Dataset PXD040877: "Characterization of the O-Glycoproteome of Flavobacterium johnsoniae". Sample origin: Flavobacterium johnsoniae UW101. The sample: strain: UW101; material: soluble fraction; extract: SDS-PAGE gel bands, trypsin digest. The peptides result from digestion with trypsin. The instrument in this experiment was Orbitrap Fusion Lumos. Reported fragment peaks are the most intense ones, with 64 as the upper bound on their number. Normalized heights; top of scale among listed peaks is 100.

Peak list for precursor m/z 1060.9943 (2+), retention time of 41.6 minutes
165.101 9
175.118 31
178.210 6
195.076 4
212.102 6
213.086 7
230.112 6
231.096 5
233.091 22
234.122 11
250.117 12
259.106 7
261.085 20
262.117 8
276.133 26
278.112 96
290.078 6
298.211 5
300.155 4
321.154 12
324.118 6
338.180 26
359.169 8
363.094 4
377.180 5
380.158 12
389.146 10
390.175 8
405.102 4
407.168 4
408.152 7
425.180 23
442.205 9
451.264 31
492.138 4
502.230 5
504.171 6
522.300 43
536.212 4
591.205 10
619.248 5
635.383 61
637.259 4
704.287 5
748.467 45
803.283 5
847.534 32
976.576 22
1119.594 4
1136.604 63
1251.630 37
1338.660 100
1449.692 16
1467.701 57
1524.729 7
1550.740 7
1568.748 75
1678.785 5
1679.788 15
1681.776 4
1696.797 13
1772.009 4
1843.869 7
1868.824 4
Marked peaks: {"175.12": "y(1) +R", "338.18": "y(2) +Y", "451.26": "y(3) +L", "522.30": "y(4) +A", "635.38": "y(5) +L", "748.47": "y(6) +I", "847.53": "y(7) +V", "976.58": "y(8) +E", "1136.60": "y(9) +C[+57.0215]", "1251.63": "y(10) +D", "1338.66": "y(11) +S", "1467.70": "y(12) +E", "1568.75": "y(13) +T", "1696.80": "y(14) +Q", "1843.87": "y(15) +F", "278.11": "b(2) +YN", "425.18": "b(3) +F", "321.15": "y(2)-NH3", "1449.69": "y(12)-H2O", "1550.74": "y(13)-H2O", "1678.79": "y(14)-H2O", "1679.79": "y(14)-NH3", "261.09": "b(2)-NH3", "407.17": "b(3)-H2O", "408.15": "b(3)-NH3", "536.21": "b(4)-NH3", "637.26": "b(5)-NH3", "250.12": "a(2)", "212.10": "internal QT-H2O", "213.09": "internal TE-H2O", "230.11": "internal QT", "231.10": "internal TE", "234.12": "internal NF-CO", "262.12": "internal NF", "276.13": "internal FQ", "290.08": "internal C[+57.0215]E", "298.21": "internal ILA", "359.17": "internal FQT-H2O", "363.09": "internal SDC[+57.0215]", "377.18": "internal FQT", "389.15": "internal C[+57.0215]EV", "390.18": "internal NFQ", "405.10": "internal DC[+57.0215]E", "492.14": "internal ESDC[+57.0215]", "502.23": "internal C[+57.0215]EVI", "504.17": "internal DC[+57.0215]EV"}
Rank 1: YNFQTESDC[+57.0215]EVILALYR (99%)
Mods: carbamidomethylation on C9; Formula: C94H141N23O31S; Calculated mass: 2119.9885 Da; Mass error: -6.8 ppm; Protein: asparagine synthase (glutamine-hydrolyzing) (Fjoh_2251, A5FHN9); Location: 92-108; Taxon: Flavobacterium johnsoniae; Observed mass: 2119.974 Da